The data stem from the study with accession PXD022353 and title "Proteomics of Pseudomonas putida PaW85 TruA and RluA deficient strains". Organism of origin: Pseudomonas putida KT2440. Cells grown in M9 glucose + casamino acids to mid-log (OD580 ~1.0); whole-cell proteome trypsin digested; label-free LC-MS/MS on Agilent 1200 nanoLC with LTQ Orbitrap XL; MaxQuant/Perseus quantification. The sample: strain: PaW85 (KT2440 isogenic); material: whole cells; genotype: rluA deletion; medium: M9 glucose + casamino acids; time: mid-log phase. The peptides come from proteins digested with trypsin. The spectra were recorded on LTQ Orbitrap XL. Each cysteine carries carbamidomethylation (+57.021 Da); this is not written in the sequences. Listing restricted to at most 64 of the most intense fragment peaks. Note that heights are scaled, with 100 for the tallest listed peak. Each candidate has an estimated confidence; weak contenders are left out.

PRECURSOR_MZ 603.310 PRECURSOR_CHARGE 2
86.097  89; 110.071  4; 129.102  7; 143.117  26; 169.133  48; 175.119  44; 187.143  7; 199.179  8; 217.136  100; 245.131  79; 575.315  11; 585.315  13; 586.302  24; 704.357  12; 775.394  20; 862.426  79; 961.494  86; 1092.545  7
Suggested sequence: IMVSAEELASR
How sure: 50%
Next best: LMVSAEELASR [50%]
Precursor neutral mass: 1204.605 Da
What each peak is (best match): 86.097 (immonium L/I) | 175.119 (y1) | 217.136 (a2) | 245.131 (b2) | 575.315 (y5) | 704.357 (y6) | 775.394 (y7) | 862.426 (y8) | 961.494 (y9) | 1092.545 (y10)